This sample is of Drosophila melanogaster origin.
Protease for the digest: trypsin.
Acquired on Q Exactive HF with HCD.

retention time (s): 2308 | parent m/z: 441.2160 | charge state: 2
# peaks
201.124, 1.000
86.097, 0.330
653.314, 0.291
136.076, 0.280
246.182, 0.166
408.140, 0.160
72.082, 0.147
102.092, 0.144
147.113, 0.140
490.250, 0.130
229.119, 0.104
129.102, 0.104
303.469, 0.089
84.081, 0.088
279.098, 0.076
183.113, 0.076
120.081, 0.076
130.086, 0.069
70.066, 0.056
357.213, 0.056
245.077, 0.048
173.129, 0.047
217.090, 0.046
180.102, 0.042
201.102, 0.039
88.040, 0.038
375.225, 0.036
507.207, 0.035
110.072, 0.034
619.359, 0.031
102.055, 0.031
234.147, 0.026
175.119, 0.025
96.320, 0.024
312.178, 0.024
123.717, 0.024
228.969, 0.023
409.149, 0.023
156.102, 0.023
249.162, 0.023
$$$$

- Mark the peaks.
  147.11: y1 +K | 246.18: y2 +V | 375.23: y3 +E | 490.25: y4 +D | 653.31: y5 +Y | 229.12: b2 +DL | 507.21: b4 +YD | 129.10: y1-H2O | 130.09: y1-NH3 | 357.21: y3-H2O | 88.04: a1 | 201.12: a2 | 245.08: DE internal | 279.10: YD internal | 408.14: YDE internal | 72.08: V immonium | 84.08: K-NH3 immonium | 86.10: L/I immonium | 102.06: E immonium | 136.08: Y immonium

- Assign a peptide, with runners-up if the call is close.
  DLYDEVK, very high, 99%

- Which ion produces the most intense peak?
  m/z 201.124 is assigned as a2, that is, the first 2 residues (DL), charge 1+, minus CO.

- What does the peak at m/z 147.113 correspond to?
  mz=147.113; ion=y1; description=the last residue (K), charge 1+

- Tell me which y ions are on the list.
  y1, y2, y3, y4 and y5.